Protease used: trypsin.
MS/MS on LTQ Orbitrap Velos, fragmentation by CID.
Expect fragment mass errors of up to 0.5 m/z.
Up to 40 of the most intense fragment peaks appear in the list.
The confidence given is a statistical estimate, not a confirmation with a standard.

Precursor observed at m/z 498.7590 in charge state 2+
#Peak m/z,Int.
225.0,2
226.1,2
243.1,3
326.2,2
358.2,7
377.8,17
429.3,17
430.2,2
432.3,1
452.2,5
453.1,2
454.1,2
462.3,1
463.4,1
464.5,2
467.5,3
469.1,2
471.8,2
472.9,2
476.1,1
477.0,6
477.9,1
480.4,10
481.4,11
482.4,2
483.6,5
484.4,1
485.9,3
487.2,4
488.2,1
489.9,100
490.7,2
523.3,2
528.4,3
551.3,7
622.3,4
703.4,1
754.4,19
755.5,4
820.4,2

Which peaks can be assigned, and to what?
* 358.2 = y3 +PNK
* 429.3 = y4 +A
* 528.4 = y5 +V
* 754.4 = y7 +PE
* 377.8 = y7(2+)
* 243.1 = b2 +QN
* 226.1 = b2-NH3
* 452.2 = b4-NH3
* 551.3 = b5-NH3
* 622.3 = b6-NH3
* 489.9 = precursor-H2O(2+)
* 430.2 = y4 M+1
* 453.1 = b4-NH3 M+1
* 755.5 = y7 M+1

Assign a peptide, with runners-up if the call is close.
  QNPEVAPNK (98%)

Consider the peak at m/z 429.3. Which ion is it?
m/z 429.3 is identified as y4, representing the last 4 residues (APNK), charge 1+.

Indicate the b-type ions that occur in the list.
b2.